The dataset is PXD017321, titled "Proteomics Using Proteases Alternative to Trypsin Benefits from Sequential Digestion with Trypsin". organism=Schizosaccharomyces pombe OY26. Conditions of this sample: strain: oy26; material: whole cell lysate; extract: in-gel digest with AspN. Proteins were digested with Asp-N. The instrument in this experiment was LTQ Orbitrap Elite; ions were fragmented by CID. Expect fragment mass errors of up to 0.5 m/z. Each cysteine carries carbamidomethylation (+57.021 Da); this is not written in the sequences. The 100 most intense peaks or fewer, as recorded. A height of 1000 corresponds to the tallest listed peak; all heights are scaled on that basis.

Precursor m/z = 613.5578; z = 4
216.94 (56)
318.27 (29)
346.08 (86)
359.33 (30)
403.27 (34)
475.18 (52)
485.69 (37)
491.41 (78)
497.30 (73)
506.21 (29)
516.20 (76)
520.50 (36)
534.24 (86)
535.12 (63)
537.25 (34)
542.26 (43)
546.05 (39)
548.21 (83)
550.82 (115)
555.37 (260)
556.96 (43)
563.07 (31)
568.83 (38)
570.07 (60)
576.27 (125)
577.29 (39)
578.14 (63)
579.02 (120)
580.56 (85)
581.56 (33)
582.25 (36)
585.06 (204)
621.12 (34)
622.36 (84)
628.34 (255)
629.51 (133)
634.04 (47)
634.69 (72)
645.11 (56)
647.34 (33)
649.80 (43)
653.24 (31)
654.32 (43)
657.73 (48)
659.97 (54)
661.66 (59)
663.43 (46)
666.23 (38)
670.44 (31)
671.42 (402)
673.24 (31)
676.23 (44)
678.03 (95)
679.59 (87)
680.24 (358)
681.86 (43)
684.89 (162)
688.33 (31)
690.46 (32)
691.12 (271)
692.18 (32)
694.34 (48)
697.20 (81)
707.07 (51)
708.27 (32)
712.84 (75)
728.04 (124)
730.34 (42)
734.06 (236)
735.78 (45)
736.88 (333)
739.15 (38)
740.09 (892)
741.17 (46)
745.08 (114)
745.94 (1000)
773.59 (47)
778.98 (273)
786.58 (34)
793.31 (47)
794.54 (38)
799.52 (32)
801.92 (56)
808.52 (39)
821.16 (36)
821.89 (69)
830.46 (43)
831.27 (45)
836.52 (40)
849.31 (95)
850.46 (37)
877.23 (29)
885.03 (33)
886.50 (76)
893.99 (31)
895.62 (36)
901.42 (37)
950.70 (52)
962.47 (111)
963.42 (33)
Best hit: DTFGIEEGLMTTVHATTATQKTV
Assignment confidence: firm
Calculated monoisotopic mass: 2450.1999 Da; Precursor mass error: +0.9 ppm; Intensity explained: 19%; Bonds covered: 11 of 22; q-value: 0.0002; Neutral mass: 2450.202 Da; Order not shown by the fragments: D1-T2, F3-G4, E6-G8, V13-T17, Q20-T22
Peak labels:
216.94	b2
346.08	b3-H2O
475.18	y4
516.20	b5-H2O
534.24	b5
576.27	y5
577.29	y5 13C
579.02	y11++
647.34	y6
678.03	y19+++
680.24	y13++
730.34	y7-H2O
745.08	b21+++ or y14++
778.98	b22+++
849.31	b8
850.46	b8 13C
962.47	b9
963.42	b9 13C